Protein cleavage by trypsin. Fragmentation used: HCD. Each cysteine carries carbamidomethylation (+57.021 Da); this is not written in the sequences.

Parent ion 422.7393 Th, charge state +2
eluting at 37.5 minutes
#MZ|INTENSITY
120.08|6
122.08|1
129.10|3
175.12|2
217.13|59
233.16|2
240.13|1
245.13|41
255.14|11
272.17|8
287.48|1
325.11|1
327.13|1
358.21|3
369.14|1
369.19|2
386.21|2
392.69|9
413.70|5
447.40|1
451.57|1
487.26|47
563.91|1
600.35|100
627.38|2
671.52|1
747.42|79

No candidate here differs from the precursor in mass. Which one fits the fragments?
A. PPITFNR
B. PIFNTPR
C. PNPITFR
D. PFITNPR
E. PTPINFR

D = PFITNPR.

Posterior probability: 99%
Peak labels: 120.08 is immonium F, 175.12 is y1, 217.13 is a2, 245.13 is b2, 255.14 is y2-NH3, 272.17 is y2, 358.21 is b3, 369.19 is y3-NH3, 386.21 is y3, 487.26 is y4, 600.35 is y5, 747.42 is y6